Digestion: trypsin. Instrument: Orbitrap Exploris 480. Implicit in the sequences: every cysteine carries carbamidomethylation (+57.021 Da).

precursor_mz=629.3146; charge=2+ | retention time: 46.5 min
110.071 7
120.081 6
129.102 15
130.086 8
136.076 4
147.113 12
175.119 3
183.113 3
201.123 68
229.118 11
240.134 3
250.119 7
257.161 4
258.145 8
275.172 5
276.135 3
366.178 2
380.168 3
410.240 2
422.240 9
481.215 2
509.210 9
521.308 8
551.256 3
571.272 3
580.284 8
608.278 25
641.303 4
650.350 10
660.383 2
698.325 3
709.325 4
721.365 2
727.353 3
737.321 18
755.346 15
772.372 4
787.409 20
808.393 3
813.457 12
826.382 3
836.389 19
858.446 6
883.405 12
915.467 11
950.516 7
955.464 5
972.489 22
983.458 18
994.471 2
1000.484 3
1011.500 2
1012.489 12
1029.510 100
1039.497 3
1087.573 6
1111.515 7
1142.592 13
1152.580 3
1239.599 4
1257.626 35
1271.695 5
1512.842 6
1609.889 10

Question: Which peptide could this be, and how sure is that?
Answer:
1. DLGGGAHEVFQK 99%

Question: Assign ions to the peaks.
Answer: {"110.071": "H immonium", "120.081": "F immonium", "129.102": "y1-H2O", "130.086": "y1-NH3", "147.113": "y1", "201.123": "a2", "229.118": "b2", "257.161": "y2-H2O", "258.145": "a3", "275.172": "y2", "276.135": "FQ internal", "366.178": "HEV internal", "422.240": "y3", "521.308": "y4", "580.284": "a7", "608.278": "b7", "650.350": "y5", "709.325": "a8", "737.321": "b8", "787.409": "y6", "808.393": "a9", "836.389": "b9", "858.446": "y7", "915.467": "y8", "955.464": "y9-NH3", "972.489": "y9", "983.458": "b10", "1011.500": "y10-H2O", "1012.489": "y10-NH3", "1029.510": "y10", "1111.515": "b11", "1142.592": "y11", "1257.626": "p"}